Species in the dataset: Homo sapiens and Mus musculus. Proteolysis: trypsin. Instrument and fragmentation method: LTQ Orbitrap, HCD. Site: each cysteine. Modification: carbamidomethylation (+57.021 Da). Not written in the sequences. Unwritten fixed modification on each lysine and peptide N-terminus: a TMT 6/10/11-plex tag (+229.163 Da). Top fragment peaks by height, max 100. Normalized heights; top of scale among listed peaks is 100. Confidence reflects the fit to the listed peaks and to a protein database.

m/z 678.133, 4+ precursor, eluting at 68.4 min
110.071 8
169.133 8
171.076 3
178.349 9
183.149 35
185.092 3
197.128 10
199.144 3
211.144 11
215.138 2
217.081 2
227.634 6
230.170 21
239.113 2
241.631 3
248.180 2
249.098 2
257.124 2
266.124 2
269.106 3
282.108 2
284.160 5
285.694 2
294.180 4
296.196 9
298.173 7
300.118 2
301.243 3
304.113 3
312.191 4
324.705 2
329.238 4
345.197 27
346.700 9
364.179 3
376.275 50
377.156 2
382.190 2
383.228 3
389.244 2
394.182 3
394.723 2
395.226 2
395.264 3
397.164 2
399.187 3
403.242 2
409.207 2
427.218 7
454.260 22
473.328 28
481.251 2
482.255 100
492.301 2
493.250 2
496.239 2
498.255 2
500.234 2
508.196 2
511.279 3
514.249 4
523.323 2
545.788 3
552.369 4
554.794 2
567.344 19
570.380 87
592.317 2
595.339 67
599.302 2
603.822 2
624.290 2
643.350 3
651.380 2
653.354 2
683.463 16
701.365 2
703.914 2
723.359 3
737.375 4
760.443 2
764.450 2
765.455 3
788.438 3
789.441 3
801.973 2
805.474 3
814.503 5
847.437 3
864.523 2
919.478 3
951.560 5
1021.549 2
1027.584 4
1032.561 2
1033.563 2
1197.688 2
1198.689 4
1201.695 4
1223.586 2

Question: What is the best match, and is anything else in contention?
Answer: DHIPITDSPVVVQQHMLPPK, 0.99

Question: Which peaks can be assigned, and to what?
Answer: y1 at 376.275 | y2 at 473.328 | y3 at 570.380 | y3++ at 285.694 | y4 at 683.463 | y5 at 814.503 | y6 at 951.560 | b1 at 345.197 | b2 at 482.255 | b2++ at 241.631 | b3 at 595.339 | b3++ at 298.173 | b4++ at 346.700 | b5 at 805.474 | b5++ at 403.242 | b7 at 1021.549 | b7++ at 511.279 | b8++ at 554.794 | y3-H2O at 552.369 | b8-H2O++ at 545.788 | a2 at 454.260 | a3 at 567.344 | internal-PV-CO at 169.133 | internal-IP-CO at 183.149 | internal-SP at 185.092 | internal-PV at 197.128 | internal-VV at 199.144 | internal-IP at 211.144 | internal-IT at 215.138 | internal-TD at 217.081 | internal-QQ at 257.124 | internal-QH at 266.124 | internal-HM at 269.106 | internal-DSP-H2O at 282.108 | internal-SPV at 284.160 | internal-PIT-H2O at 294.180 | internal-PVV at 296.196 | internal-DSP at 300.118 | internal-TDS at 304.113 | internal-PIT at 312.191 | internal-HML at 382.190 | internal-SPVV at 383.228 | internal-QQH at 394.182 | internal-PVVV at 395.264 | internal-QHM at 397.164 | internal-DSPV at 399.187 | internal-PITD at 427.218 | internal-VQQH at 493.250 | internal-PITDS at 514.249 | internal-PVVVQ at 523.323 | internal-PVVVQQ at 651.380 | imm H at 110.071 | tag ion at 230.170

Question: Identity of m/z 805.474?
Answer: At m/z 805.474 the ion is b5, which denotes the first 5 residues (DHIPI), charge 1+.